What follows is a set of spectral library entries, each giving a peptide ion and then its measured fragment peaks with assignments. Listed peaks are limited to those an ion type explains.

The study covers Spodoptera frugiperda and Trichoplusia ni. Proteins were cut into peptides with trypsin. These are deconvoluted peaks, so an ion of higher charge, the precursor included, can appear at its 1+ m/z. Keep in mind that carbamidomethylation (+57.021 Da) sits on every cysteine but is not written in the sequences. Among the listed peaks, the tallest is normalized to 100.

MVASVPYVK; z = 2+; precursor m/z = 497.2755
129.102 10 y1-H2O
136.076 5 imm(Y)
147.113 8 y1
203.121 100 a2
231.116 23 b2
246.181 9 y2
261.125 20 int. PY
360.193 9 int. VPY
506.298 77 y4
692.392 17 y6
763.435 85 y7
862.513 7 y8
Est. probability: 99%

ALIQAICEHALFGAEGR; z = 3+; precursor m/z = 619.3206
120.081 8 imm(F)
157.134 39 a2
185.128 35 b2
232.141 8 y2
242.150 16 int. IQ
313.187 16 int. IQA
479.249 15 y9²⁺
489.244 16 y5
636.310 27 y6
680.321 13 y12²⁺
749.400 25 y7
779.888 20 y14²⁺
820.430 58 y8
957.486 22 y9
1086.531 15 y10
1246.569 15 y11
1430.686 66 y13
1541.723 100 y14-NH3
Est. probability: 99%